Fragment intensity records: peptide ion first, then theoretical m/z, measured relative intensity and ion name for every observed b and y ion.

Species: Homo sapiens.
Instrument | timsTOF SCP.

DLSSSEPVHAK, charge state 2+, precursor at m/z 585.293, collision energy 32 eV
'316.150': 80 [b3]
'355.209': 57 [y3]
'454.277': 84 [y4]
'551.330': 80 [y5]
'680.373': 100 [y6]
'767.405': 40 [y7]
'854.437': 32 [y8]
'941.469': 43 [y9]

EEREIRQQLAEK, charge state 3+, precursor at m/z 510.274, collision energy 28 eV
'259.092': 9 [b2]
'276.155': 32 [y2]
'347.193': 37 [y3]
'407.214': 29 [b6(2+)]
'415.194': 14 [b3]
'436.751': 28 [y7(2+)]
'460.277': 43 [y4]
'471.244': 27 [b7(2+)]
'493.293': 66 [y8(2+)]
'535.273': 78 [b8(2+)]
'544.236': 49 [b4]
'557.814': 46 [y9(2+)]
'588.335': 15 [y5]
'591.815': 29 [b9(2+)]
'627.333': 30 [b10(2+)]
'657.320': 7 [b5]
'691.855': 100 [b11(2+)]
'700.386': 10 [y11(2+)]
'716.394': 24 [y6]
'941.480': 7 [b7]

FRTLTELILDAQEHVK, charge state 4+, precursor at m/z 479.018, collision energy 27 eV
'304.177': 83 [b2]
'310.182': 55 [b5(2+)]
'383.240': 50 [y3]
'405.224': 27 [b3]
'470.248': 82 [y8(2+)]
'512.283': 88 [y4]
'518.309': 43 [b4]
'526.790': 6 [y9(2+)]
'619.356': 49 [b5]
'640.341': 53 [y5]
'711.378': 100 [y6]
'748.399': 34 [b6]
'826.405': 69 [y7]
'861.483': 56 [b7]
'939.489': 16 [y8]
'974.567': 56 [b8]

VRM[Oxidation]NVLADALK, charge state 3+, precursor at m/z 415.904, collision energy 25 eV
'260.197': 68 [y2]
'331.234': 39 [y3]
'403.212': 59 [b3]
'446.261': 78 [y4]
'517.255': 69 [b4]
'517.298': 100 [y5]
'616.324': 70 [b5]
'630.382': 58 [y6]
'729.408': 30 [b6]

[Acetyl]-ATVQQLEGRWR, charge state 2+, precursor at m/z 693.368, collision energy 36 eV
'314.171': 56 [b3]
'361.198': 79 [y2]
'442.230': 64 [b4]
'570.288': 97 [b5]
'574.321': 77 [y4]
'703.363': 100 [y5]
'1072.565': 37 [y8]

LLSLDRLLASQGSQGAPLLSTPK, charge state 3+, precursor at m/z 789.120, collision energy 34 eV
'345.213': 60 [y3]
'406.255': 100 [b7(2+)]
'432.245': 47 [y4]
'545.329': 37 [y5]
'578.322': 92 [y12(2+)]
'605.861': 92 [b11(2+)]
'755.466': 81 [y7]
'770.428': 76 [b15(2+)]
'777.928': 48 [y16(2+)]
'805.947': 40 [b16(2+)]
'811.504': 76 [b7]
'883.525': 20 [y9]
'924.588': 48 [b8]
'995.625': 56 [b9]
'1011.583': 58 [y10]
'1082.657': 51 [b10]
'1155.637': 18 [y12]

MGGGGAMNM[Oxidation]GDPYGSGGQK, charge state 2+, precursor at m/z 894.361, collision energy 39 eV
'332.193': 49 [y3]
'360.134': 65 [b5]
'389.214': 70 [y4]
'431.171': 59 [b6]
'476.246': 54 [y5]
'533.268': 75 [y6]
'562.211': 54 [b7]
'676.254': 100 [b8]
'793.384': 51 [y8]
'823.290': 55 [b9]
'880.311': 36 [b10]
'908.411': 35 [y9]
'965.432': 47 [y10]
'995.338': 43 [b11]
'1112.468': 21 [y11]
'1255.454': 47 [b13]
'1357.551': 42 [y13]